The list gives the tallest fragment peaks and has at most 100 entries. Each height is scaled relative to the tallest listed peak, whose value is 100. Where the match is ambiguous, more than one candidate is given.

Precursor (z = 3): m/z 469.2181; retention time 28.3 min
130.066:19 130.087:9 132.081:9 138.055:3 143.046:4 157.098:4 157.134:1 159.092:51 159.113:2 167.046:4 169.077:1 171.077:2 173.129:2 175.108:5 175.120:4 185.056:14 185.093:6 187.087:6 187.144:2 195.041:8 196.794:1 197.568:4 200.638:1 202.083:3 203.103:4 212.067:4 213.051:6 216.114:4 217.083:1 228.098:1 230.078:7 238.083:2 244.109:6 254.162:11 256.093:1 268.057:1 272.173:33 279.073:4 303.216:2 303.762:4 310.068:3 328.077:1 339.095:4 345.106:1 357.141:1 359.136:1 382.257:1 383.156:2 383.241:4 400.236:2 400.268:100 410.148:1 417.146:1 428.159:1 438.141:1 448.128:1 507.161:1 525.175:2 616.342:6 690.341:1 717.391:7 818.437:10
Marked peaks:
303.216: y(2)
400.268: y(3)
200.638: y(3)++
616.342: y(5)
717.391: y(6)
818.437: y(7)
230.078: b(2)
345.106: b(3)
130.087: y(1)-NH3
382.257: y(3)-H2O
383.241: y(3)-NH3
212.067: b(2)-H2O
213.051: b(2)-NH3
328.077: b(3)-NH3
202.083: a(2)
175.108: TT-CO internal
185.093: TT-H2O internal
203.103: TT internal
216.114: GW-CO internal
217.083: TD internal
244.109: GW internal
254.162: PR internal
359.136: DGW internal
159.092: immonium W
Peptide: DNDGWTTTDPRK (prob. 0.99)
Formula: C58H88N18O23; Theoretical neutral mass: 1404.6270 Da; Error: +3.9 ppm; Bond coverage: 7 of 11; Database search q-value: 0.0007; Taxon: Equus caballus; Neutral mass: 1404.632 Da

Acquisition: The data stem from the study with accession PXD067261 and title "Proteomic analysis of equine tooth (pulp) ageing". The sample derives from Equus caballus. Sample conditions: material: dental pulp of cheek tooth; extract: guanidine hydrochloride extract. Digest: trypsin. Measured on Q Exactive HF.